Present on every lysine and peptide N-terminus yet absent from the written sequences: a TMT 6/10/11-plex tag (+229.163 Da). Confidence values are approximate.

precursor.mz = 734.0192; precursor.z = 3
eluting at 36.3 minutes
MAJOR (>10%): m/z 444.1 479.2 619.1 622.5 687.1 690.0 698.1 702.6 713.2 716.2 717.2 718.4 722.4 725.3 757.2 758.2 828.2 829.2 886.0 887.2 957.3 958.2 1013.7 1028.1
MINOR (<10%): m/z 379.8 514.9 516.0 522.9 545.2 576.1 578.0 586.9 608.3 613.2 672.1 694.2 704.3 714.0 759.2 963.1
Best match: DAQDVQASQAEAD[-18.0106]QQQTR
Certainty: very low, 25%
Other possibilities: DAQDVQASQAEADQQQT[-18.0106]R (very low, 10%)
Neutral mass: 2199.036 Da
Ions assigned (best match): 479.2 is y8++ or b7++; 586.9 is b9++; 613.2 is b10-H2O++ or y11-H2O++; 622.5 is b10++ or y11++; 687.1 is b11++; 722.4 is b12++; 757.2 is y6+; 758.2 is b5+; 759.2 is b5+ 13C; 828.2 is y7+; 829.2 is y7+ 13C; 957.3 is y8+ or b7+; 1028.1 is y9+

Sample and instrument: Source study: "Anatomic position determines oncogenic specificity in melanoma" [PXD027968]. The material is from Homo sapiens. The study asks why CRKL amplification drives acral melanoma and identifies CRKL interaction partners by immunoprecipitation mass spectrometry. A melanoma cell line overexpressing V5-tagged CRKL was compared with one overexpressing untagged CRKL, with anti-V5 pull-downs in replicates combined into one TMT11-plex set. The sample was digested using trypsin. Fragmentation: CID; instrument: Orbitrap Fusion Lumos. Expect fragment mass errors of up to 0.5 m/z.